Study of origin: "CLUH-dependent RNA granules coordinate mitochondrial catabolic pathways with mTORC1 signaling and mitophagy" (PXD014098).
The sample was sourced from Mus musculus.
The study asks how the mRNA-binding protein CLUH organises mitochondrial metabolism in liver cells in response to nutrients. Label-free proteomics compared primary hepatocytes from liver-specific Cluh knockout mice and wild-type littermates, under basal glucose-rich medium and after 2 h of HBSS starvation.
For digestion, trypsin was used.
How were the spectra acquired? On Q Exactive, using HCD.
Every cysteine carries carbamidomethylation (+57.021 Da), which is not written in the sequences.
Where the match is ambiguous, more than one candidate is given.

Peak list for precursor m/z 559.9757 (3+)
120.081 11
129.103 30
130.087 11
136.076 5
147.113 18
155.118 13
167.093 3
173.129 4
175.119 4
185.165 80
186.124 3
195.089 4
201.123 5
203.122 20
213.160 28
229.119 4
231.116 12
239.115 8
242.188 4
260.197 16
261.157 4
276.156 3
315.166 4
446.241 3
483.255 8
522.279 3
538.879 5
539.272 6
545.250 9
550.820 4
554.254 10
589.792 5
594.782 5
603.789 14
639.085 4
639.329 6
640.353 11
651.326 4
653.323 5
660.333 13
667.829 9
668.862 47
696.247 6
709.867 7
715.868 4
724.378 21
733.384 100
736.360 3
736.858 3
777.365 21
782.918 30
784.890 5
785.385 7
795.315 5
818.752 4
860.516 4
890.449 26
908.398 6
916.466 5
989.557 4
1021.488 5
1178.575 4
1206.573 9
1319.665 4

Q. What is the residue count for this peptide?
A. A total of 15 residues.

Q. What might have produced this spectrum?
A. {"LVEGPHVREMNGVLK": "very strong"}

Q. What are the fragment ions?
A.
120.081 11 unassigned
129.103 30 y1-H2O
130.087 11 y1-NH3
136.076 5 unassigned
147.113 18 y1
155.118 13 unassigned
167.093 3 unassigned
173.129 4 unassigned
175.119 4 unassigned
185.165 80 a2
186.124 3 unassigned
195.089 4 unassigned
201.123 5 VE-CO internal
203.122 20 unassigned
213.160 28 b2
229.119 4 VE internal
231.116 12 unassigned
239.115 8 unassigned
242.188 4 y2-H2O
260.197 16 y2
261.157 4 unassigned
276.156 3 unassigned
315.166 4 unassigned
446.241 3 unassigned
483.255 8 unassigned
522.279 3 y14+++
538.879 5 unassigned
539.272 6 unassigned
545.250 9 unassigned
550.820 4 unassigned
554.254 10 unassigned
589.792 5 unassigned
594.782 5 unassigned
603.789 14 unassigned
639.085 4 unassigned
639.329 6 unassigned
640.353 11 y11++
651.326 4 b12-H2O++
653.323 5 unassigned
660.333 13 b12++
667.829 9 unassigned
668.862 47 y12++
696.247 6 unassigned
709.867 7 b13++
715.868 4 unassigned
724.378 21 y13-H2O++
733.384 100 y13++
736.360 3 unassigned
736.858 3 unassigned
777.365 21 unassigned
782.918 30 y14++
784.890 5 unassigned
785.385 7 unassigned
795.315 5 unassigned
818.752 4 unassigned
860.516 4 unassigned
890.449 26 unassigned
908.398 6 unassigned
916.466 5 unassigned
989.557 4 unassigned
1021.488 5 unassigned
1178.575 4 unassigned
1206.573 9 unassigned
1319.665 4 b12